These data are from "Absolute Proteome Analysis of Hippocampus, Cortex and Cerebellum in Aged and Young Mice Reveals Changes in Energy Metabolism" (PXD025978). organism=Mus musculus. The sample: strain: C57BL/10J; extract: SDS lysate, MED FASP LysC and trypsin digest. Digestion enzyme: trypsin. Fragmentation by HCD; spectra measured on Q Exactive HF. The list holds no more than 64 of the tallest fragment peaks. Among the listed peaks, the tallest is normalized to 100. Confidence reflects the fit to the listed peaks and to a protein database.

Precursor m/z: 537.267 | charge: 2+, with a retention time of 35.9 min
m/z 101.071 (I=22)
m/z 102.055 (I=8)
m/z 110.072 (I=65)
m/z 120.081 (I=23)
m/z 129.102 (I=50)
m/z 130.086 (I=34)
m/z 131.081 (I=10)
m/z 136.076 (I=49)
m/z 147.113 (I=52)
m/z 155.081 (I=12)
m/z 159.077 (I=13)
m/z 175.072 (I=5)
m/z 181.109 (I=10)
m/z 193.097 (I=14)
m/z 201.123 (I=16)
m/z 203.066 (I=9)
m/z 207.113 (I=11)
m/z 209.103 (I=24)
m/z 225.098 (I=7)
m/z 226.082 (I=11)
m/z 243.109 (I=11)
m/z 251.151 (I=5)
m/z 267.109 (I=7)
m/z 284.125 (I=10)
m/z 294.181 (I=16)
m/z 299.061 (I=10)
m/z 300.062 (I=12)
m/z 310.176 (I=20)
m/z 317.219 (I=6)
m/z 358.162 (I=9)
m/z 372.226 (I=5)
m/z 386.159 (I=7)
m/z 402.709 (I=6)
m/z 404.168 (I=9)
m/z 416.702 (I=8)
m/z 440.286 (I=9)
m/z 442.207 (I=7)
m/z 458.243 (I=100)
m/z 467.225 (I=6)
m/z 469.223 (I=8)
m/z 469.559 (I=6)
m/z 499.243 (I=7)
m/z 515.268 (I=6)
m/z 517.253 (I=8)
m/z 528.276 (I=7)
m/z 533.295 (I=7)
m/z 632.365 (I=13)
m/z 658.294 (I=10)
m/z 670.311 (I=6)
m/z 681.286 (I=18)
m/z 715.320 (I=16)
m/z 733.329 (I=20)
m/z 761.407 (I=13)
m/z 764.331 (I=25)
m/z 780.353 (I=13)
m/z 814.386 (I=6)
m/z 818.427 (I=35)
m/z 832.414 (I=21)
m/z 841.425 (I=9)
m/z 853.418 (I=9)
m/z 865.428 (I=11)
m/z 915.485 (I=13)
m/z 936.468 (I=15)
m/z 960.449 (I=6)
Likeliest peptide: HAVDEEVFK
Certainty: almost certain, 99%
Mods: none | Share of listed intensity explained: 34% | Cleavages seen: 5 of 8 | Observed mass: 1072.519 Da
Peak identities:
m/z 101.071 (I=22) unknown
m/z 102.055 (I=8) E immonium
m/z 110.072 (I=65) H immonium
m/z 120.081 (I=23) F immonium
m/z 129.102 (I=50) y1-H2O
m/z 130.086 (I=34) y1-NH3
m/z 131.081 (I=10) unknown
m/z 136.076 (I=49) unknown
m/z 147.113 (I=52) y1
m/z 155.081 (I=12) unknown
m/z 159.077 (I=13) unknown
m/z 175.072 (I=5) unknown
m/z 181.109 (I=10) a2
m/z 193.097 (I=14) unknown
m/z 201.123 (I=16) unknown
m/z 203.066 (I=9) unknown
m/z 207.113 (I=11) unknown
m/z 209.103 (I=24) b2
m/z 225.098 (I=7) unknown
m/z 226.082 (I=11) unknown
m/z 243.109 (I=11) unknown
m/z 251.151 (I=5) unknown
m/z 267.109 (I=7) unknown
m/z 284.125 (I=10) unknown
m/z 294.181 (I=16) y2
m/z 299.061 (I=10) unknown
m/z 300.062 (I=12) unknown
m/z 310.176 (I=20) unknown
m/z 317.219 (I=6) unknown
m/z 358.162 (I=9) internal-EEV
m/z 372.226 (I=5) unknown
m/z 386.159 (I=7) unknown
m/z 402.709 (I=6) unknown
m/z 404.168 (I=9) unknown
m/z 416.702 (I=8) unknown
m/z 440.286 (I=9) unknown
m/z 442.207 (I=7) unknown
m/z 458.243 (I=100) unknown
m/z 467.225 (I=6) unknown
m/z 469.223 (I=8) unknown
m/z 469.559 (I=6) unknown
m/z 499.243 (I=7) unknown
m/z 515.268 (I=6) unknown
m/z 517.253 (I=8) unknown
m/z 528.276 (I=7) unknown
m/z 533.295 (I=7) unknown
m/z 632.365 (I=13) unknown
m/z 658.294 (I=10) unknown
m/z 670.311 (I=6) unknown
m/z 681.286 (I=18) b6
m/z 715.320 (I=16) unknown
m/z 733.329 (I=20) unknown
m/z 761.407 (I=13) unknown
m/z 764.331 (I=25) unknown
m/z 780.353 (I=13) b7
m/z 814.386 (I=6) unknown
m/z 818.427 (I=35) unknown
m/z 832.414 (I=21) unknown
m/z 841.425 (I=9) unknown
m/z 853.418 (I=9) unknown
m/z 865.428 (I=11) y7
m/z 915.485 (I=13) unknown
m/z 936.468 (I=15) y8
m/z 960.449 (I=6) unknown
Further peaks fit a co-eluting peptide: ASPGEVTDAVK (2+), giving 159.077 [b2], 317.219 [y3], 533.295 [y5], 632.365 [y6], 761.407 [y7], 818.427 [y8], 915.485 [y9]